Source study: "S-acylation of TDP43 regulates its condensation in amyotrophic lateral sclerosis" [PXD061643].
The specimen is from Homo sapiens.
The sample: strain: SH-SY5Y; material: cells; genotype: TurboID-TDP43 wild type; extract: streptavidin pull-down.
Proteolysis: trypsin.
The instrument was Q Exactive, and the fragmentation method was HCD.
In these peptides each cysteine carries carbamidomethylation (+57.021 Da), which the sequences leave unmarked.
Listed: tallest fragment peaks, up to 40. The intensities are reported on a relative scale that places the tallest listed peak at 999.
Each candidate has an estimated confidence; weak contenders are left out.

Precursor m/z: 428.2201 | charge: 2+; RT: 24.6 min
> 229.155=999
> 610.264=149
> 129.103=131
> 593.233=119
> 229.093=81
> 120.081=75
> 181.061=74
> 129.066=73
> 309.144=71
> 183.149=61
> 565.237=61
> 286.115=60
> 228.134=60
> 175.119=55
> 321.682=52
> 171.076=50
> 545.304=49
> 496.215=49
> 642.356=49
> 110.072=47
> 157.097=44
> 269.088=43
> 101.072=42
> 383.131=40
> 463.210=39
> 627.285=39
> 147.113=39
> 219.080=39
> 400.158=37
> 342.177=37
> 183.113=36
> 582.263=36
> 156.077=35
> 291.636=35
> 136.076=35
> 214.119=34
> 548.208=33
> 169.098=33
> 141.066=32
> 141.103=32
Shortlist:
  AGVNNGNPL [strong, 95%]
Intensity explained: 59% | From protein: Streptavidin (P22629) | Protein positions: 170-178 | Taxon: Streptomyces avidinii | Stretches of unproven order: A1-G2, N5-N7, P8-L9
Interpreted peaks:
- a2, 101.072
- b2, 129.066
- int(GV-CO), 129.103
- int(GV), 157.097
- int(VN), 214.119
- b3, 228.134
- int(NN), 229.093
- y2, 229.155
- int(NNG), 286.115
- b4, 342.177
- int(NNGN), 400.158
- b6-NH3, 496.215
- b7-NH3, 610.264
- b7, 627.285